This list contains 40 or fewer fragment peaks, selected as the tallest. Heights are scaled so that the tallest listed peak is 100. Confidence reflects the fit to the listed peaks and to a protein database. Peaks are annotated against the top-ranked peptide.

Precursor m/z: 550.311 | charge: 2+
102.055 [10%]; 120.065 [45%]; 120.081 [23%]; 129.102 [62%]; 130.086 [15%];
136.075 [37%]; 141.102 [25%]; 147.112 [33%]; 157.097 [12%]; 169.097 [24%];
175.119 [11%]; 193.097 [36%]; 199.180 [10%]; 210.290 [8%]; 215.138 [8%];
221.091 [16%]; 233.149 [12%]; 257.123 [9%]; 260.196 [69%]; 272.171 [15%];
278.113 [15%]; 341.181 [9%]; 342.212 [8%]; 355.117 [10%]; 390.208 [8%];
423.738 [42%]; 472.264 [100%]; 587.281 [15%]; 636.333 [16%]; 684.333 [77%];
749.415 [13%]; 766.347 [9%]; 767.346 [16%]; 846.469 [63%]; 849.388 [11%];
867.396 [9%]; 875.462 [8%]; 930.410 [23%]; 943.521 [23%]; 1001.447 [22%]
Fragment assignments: 147.112 -> y1 +K | 260.196 -> y2 +L | 636.333 -> y5 +FND | 749.415 -> y6 +L | 846.469 -> y7 +P | 423.738 -> y7++ | 943.521 -> y8 +P | 472.264 -> y8++ | 157.097 -> b2 +GV | 130.086 -> y1-NH3 | 129.102 -> a2 | 587.281 -> int. PLFND | 684.333 -> int. PPLFND | 120.081 -> imm. F
Possible identities:
#1 GVPPLFNDLK 99%
Calculated mass: 1098.6073 Da
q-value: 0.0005
Protein match: N-alpha-acetyltransferase 15, NatA auxiliary subunit-like (LOC116303571, A0A6P8IRX7)
Neutral mass: 1098.607 Da

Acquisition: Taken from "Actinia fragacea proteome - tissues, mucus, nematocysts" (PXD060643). The sample material stems from Actinia fragacea. Sample conditions: material: nematocysts; extract: SDT buffer protein extract, trypsin digest. Digestion enzyme: trypsin. Tandem mass spectra were obtained on Q Exactive HF.